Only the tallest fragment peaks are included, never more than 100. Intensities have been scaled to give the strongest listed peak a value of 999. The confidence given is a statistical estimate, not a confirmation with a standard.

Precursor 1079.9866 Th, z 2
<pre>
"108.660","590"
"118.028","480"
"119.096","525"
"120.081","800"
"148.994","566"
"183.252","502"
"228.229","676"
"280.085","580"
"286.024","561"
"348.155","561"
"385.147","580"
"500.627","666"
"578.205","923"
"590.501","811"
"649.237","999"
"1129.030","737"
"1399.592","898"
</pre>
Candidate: unassigned
Observed mass: 2157.959 Da

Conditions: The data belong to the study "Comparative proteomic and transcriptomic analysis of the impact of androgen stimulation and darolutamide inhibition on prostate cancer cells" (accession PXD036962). Organism of origin: Homo sapiens. Experimental condition: strain: VCaP; material: prostate cancer cell line. Digestion protease: trypsin. The spectra come from Q Exactive Plus, and fragmentation was by HCD.